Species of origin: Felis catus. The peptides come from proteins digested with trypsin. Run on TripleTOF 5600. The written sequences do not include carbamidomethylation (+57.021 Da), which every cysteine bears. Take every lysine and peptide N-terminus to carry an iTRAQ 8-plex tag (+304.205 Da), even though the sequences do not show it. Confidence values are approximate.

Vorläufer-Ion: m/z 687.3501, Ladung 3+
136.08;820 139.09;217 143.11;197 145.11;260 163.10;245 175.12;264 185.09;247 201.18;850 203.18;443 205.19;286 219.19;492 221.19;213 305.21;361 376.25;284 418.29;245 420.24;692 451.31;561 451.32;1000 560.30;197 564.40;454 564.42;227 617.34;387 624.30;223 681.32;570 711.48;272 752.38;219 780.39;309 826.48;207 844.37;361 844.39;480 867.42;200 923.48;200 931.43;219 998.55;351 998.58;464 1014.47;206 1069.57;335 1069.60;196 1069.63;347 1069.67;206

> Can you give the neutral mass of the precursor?
The value is 2059.028 Da, the product of (m/z − 1.00728) and 3.

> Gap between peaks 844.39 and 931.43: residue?
Gap 87.04: serine (S), residue mass 87.03.

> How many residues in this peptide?
Residues: 13.

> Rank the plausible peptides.
DM(ox)GGYSTTTDFIK
Match confidence: firm
Not ruled out: none found

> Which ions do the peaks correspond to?
- 451.32: y1
- 136.08: imm. Y
- 420.24: b1
- 681.32: b4
- 844.39: b5
- 564.40: y2
- 305.21: whole tag
- 780.39: b5-CH4SO
- 711.48: y3
- 624.30: b3
- 931.43: b6
- 1014.47: b7-H2O
- 867.42: b6-CH4SO

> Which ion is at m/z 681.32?
The signal at m/z 681.32 corresponds to b4, namely the first 4 residues (DMGG), charge 1+.